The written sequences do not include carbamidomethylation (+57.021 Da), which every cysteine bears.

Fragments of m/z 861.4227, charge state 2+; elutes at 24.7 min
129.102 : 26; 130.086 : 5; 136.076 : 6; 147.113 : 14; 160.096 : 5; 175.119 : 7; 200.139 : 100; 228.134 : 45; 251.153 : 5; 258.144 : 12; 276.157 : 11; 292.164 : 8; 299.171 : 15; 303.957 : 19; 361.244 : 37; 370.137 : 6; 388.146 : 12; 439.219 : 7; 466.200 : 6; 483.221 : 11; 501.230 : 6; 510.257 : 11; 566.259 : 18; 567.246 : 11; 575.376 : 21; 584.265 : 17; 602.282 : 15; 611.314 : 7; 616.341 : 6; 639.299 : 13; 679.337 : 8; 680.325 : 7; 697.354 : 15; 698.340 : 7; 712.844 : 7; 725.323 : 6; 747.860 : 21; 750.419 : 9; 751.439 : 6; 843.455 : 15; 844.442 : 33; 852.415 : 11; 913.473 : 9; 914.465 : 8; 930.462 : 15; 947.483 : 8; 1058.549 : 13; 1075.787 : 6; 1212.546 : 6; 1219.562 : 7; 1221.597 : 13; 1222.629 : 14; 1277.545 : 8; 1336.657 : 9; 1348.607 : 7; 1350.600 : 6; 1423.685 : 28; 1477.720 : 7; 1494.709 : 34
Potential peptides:
#1 NIASDYKYKEAYEK (confidence 99%)
Modified residues: none; Theoretical neutral mass: 1720.8308 Da; Precursor mass error: +0.0 ppm; Explained intensity: 54%; Backbone bonds with an ion: 11 of 13; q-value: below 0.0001; Protein: Nebulin (Neb, A0A571BF58); Location: 1320-1333; Protein's organism: Mus musculus; Observed mass: 1720.831 Da; Residues the ladder does not order: N1-I2, Y8-K9
Peak assignments: 147.11 = y1, 276.16 = y2, 439.22 = y3, 510.26 = y4, 639.30 = y5, 930.46 = y7, 1058.55 = y8, 1221.60 = y9, 611.31 = y9(2+), 1336.66 = y10, 1423.69 = y11, 1494.71 = y12, 747.86 = y12(2+), 228.13 = b2, 299.17 = b3, 501.23 = b5, 129.10 = y1-H2O, 130.09 = y1-NH3, 258.14 = y2-H2O, 483.22 = b5-H2O, 200.14 = a2, 852.42 = prec-H2O(2+), 292.16 = int(YK), 136.08 = Imm-Y

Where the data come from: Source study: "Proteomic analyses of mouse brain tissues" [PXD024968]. The sample was prepared from Mus musculus. Digested with trypsin. The peptide ions were fragmented by HCD; the mass spectrometer was Q Exactive HF.